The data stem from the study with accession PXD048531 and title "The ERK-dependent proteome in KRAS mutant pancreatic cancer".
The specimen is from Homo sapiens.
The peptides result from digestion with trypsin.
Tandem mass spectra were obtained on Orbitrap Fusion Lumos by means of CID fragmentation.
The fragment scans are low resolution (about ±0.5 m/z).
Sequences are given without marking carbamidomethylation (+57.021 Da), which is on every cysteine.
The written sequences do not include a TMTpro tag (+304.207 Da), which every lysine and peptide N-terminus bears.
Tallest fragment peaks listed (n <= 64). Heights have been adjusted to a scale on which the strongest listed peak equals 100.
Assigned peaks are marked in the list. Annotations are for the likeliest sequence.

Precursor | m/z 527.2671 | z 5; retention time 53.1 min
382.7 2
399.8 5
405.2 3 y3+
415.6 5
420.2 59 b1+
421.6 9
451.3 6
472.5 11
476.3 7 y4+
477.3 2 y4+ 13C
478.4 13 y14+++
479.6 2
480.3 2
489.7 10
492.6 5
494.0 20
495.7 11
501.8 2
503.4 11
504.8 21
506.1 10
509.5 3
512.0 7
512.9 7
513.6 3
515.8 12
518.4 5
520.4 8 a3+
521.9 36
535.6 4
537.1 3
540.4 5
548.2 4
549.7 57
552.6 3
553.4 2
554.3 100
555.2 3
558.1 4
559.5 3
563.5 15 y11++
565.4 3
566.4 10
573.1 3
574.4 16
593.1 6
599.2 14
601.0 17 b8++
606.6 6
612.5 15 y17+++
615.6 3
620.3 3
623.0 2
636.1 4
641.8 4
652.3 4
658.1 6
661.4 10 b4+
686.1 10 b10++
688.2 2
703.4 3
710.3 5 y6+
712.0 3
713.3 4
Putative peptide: DAGLHCLELGHTGEAGPHAMVR, 95%
Formula: C105[13C]7H179N33[15N]2O34S2
Monoisotopic mass: 2631.2971 Da
Intensity explained: 25%
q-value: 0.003
Source protein: Phosphoribosylformylglycinamidine synthase (PFAS, O15067)
Residues: 970-991
Protein's organism: Homo sapiens